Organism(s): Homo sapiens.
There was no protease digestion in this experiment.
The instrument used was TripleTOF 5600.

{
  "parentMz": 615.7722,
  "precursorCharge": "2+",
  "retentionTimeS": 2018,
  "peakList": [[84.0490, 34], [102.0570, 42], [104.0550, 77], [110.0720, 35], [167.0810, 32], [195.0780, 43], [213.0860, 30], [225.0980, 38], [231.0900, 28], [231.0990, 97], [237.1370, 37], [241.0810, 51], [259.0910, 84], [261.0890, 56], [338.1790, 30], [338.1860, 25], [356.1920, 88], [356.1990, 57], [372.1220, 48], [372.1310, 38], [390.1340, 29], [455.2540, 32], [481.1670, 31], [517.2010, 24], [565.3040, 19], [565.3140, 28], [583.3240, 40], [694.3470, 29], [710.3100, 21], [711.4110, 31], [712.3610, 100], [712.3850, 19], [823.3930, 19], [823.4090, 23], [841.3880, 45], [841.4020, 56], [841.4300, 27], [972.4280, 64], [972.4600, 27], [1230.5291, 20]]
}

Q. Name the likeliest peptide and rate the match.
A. EEMEEQVHSI (secure)

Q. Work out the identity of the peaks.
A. immonium M at 104.0550, immonium H at 110.0720, HS internal at 225.0980, a2 at 231.0990, b2-H2O at 241.0810, b2 at 259.0910, EM internal at 261.0890, y3-H2O at 338.1790, y3 at 356.1920, b3-H2O at 372.1220, b3 at 390.1340, y4 at 455.2540, y5-H2O at 565.3140, y5 at 583.3240, y6-H2O at 694.3470, y6 at 712.3610, y7-H2O at 823.3930, y7 at 841.4020, y8 at 972.4600, prec at 1230.5291

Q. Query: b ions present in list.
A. b2 and b3.

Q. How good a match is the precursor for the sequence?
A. That is an error of +5.2 ppm, since the calculated m/z is 615.7690.

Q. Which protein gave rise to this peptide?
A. Kinesin-like protein KIF2C (KIF2C, Q99661), residues 167 to 176.